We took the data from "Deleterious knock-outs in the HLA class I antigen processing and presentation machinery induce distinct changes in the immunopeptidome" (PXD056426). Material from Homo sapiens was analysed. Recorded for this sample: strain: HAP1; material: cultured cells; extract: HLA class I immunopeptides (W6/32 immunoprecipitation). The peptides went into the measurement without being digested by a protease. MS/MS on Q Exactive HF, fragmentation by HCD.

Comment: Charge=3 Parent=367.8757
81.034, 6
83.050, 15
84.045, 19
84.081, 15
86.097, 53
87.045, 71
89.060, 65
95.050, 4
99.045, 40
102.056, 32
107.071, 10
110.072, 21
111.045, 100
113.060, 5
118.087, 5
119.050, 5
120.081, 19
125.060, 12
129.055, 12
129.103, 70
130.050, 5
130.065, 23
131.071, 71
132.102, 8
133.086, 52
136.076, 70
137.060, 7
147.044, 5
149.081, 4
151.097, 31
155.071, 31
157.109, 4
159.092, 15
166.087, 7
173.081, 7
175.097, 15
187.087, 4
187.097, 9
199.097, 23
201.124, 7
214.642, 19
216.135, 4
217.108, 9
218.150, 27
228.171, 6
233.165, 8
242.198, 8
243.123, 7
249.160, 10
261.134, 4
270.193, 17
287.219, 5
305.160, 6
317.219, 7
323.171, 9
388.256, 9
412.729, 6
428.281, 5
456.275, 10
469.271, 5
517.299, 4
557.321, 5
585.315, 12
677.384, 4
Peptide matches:
- RLWEEAVKA | 0.90
Formula: C50H80N14O14 | Intensity explained: 21% | Cleavages seen: 6 of 8 | From protein: Vascular endothelial zinc finger 1 (VEZF1, Q14119) | Observed mass: 1100.605 Da | Residues whose order the peaks leave open: R1-L2, K8-A9
Peaks accounted for:
mz,ion
84.045,imm(E-H2O)
84.081,imm(K-NH3)
86.097,imm(L/I)
102.056,imm(E)
159.092,imm(W)
201.124,y2-NH3
218.150,y2
242.198,a2
270.193,b2
317.219,y3
388.256,y4
428.281,a3
456.275,b3
517.299,y5
557.321,a4
585.315,b4